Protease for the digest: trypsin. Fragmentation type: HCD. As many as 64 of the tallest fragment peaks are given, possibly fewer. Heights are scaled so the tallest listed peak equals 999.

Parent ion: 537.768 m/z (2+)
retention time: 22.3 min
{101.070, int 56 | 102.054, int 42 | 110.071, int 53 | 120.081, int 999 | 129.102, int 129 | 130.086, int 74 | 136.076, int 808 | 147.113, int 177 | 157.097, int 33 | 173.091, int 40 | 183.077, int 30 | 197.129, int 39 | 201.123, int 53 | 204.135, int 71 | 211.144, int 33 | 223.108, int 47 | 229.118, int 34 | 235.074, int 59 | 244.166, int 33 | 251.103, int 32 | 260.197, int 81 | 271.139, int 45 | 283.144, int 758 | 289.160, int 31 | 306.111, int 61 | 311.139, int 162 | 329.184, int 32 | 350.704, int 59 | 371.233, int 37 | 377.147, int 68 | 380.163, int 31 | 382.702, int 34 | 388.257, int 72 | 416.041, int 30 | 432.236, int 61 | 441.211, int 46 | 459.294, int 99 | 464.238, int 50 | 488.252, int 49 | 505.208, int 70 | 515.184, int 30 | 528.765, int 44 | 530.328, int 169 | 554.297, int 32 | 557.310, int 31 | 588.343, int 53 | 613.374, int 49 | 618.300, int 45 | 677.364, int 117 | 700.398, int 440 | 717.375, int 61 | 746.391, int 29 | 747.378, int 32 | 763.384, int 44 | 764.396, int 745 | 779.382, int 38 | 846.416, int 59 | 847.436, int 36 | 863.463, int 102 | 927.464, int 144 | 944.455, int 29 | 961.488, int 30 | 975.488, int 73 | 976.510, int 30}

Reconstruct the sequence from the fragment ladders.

For precursor m/z 537.768 and charge 2+: neutral mass 1073.521 Da.

y ions read from the C-terminal end; the starting point is water plus a proton (19.018):
y1 147.113: +128.095 = K
y2 260.197: +113.084 = L/I
y3 388.257: +128.060 = Q
y4 459.294: +71.037 = A
y5 530.328: +71.034 = A
y6 677.364: +147.036 = M(+15.99)
y7 764.396: +87.032 = S
y8 927.464: +163.068 = Y
Final y -> MH+: 147.06 = F

So the match is FYSM(ox)AAQIK, and its mass works out to 1073.522 Da. The steps do not tell L from I, so the letters chosen there are not shown by the ladders.

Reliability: almost certain
Peaks accounted for:
120.081	imm(F)
136.076	imm(Y)
283.144	a2
764.396	y7
700.398	y7-CH4SO
147.113	y1
530.328	y5
311.139	b2
927.464	y8
129.102	y1-H2O
677.364	y6
863.463	y8-CH4SO
459.294	y4
260.197	y2
130.086	y1-NH3
388.257	y3
377.147	SM(ox)AA internal
432.236	y8-CH4SO²⁺
306.111	SM(ox)A internal
350.704	y7-CH4SO²⁺
235.074	SM(ox) internal
101.070	imm(Q)
464.238	y8²⁺
223.108	YS-CO internal
271.139	AAQ internal
528.765	prec-H2O²⁺
371.233	y3-NH3
382.702	y7²⁺
251.103	YS internal
747.378	y7-NH3
380.163	b3-H2O
746.391	y7-H2O